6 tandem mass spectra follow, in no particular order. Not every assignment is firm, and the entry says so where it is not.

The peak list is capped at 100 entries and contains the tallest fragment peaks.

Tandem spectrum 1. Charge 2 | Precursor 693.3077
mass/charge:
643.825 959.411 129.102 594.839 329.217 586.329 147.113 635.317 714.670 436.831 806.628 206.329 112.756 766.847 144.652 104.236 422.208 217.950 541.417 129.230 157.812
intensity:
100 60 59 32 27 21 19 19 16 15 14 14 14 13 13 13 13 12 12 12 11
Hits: unassigned

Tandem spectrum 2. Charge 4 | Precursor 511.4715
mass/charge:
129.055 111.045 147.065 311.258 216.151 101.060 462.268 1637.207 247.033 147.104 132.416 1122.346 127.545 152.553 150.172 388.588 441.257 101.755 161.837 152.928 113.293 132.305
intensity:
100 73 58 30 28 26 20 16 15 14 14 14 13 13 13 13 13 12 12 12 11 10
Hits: no reliable match

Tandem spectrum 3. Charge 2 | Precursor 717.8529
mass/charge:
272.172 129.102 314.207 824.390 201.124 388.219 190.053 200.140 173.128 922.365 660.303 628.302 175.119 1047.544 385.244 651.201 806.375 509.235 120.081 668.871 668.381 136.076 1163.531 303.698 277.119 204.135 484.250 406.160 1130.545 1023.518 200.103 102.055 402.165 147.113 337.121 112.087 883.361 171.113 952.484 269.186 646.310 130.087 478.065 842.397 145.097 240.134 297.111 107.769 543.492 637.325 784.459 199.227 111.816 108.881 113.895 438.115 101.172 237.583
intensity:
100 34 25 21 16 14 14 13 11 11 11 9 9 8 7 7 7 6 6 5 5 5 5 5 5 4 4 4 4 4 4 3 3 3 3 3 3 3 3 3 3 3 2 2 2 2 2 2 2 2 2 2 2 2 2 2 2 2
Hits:
1. SILAKPSSS(ph)PDPR, 90%
Protein: Death-inducer obliterator 1 (DIDO1, Q9BTC0); Order not fixed by the main ion series: S1-I2, P6-S8, P10-D11
Ions assigned:
175.12  y1
272.17  y2
484.25  y4
922.37  y8
201.12  b2
314.21  b3
385.24  b4
784.46  b8
1163.53  b11
824.39  y8-H3PO4
952.48  y9-H3PO4
1023.52  y10-H3PO4
173.13  a2
200.14  internal AK
651.20  internal PSSS(ph)PD
112.09  imm(R-NH3)

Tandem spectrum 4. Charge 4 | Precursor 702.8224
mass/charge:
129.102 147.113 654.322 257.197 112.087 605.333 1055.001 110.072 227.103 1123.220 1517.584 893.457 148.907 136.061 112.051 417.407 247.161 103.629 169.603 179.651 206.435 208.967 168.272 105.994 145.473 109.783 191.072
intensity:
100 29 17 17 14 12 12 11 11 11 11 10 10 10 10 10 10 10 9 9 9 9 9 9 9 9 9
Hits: none found

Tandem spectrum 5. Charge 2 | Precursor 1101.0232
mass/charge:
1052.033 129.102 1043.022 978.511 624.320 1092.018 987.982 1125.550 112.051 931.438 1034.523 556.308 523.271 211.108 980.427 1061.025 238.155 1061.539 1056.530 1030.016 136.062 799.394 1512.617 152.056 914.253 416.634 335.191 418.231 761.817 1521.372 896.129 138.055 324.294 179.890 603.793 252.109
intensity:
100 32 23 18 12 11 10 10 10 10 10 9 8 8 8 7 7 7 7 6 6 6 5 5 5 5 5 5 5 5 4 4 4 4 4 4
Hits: no reliable match

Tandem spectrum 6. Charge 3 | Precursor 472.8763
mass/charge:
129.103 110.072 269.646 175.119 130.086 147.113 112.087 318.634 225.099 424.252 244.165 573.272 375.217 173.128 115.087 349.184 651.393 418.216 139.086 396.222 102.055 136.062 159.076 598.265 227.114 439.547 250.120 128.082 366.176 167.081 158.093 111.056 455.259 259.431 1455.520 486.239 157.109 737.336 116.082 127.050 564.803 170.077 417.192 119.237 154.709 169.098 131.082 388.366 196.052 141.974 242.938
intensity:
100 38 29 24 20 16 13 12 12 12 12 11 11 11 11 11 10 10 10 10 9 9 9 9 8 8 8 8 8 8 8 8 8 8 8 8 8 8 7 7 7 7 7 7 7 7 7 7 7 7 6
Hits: no peptide assigned

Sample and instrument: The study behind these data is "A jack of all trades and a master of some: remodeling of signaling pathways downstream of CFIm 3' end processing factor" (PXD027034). Sample species: Homo sapiens. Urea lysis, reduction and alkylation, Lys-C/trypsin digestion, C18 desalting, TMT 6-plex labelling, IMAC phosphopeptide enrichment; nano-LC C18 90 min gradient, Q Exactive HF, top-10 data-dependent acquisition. What were the spectra measured on? Q Exactive HF.